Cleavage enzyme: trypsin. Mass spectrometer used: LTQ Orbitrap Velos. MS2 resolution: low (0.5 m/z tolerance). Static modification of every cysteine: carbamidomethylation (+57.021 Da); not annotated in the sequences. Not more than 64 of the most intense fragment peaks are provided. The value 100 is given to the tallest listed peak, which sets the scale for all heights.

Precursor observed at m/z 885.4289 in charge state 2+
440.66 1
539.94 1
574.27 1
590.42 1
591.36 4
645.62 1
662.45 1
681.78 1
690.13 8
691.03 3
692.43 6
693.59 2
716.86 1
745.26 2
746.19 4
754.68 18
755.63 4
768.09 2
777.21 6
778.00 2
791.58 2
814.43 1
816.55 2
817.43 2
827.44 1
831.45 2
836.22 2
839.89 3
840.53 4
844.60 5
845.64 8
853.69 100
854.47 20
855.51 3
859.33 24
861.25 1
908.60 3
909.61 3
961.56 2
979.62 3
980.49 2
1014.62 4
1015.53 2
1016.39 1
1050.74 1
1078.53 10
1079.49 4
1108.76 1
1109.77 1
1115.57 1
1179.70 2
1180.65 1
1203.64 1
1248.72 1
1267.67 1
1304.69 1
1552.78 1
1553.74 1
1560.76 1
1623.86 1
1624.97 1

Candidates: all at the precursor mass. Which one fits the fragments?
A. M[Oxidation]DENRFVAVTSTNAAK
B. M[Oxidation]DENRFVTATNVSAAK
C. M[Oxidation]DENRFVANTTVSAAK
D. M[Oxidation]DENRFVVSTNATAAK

Option A.

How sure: high
Fragment annotation: 754.68 y(14)++, 1078.53 b(9), 845.64 y(9)-NH3, 690.13 y(13)++, 692.43 y(7), 844.60 y(9)-H2O, 1079.49 b(9) 13C, 591.36 y(6), 979.62 b(8), 908.60 b(7), 693.59 y(7) 13C, 980.49 b(8) 13C, 1553.74 b(14) 13C, 1552.78 b(14)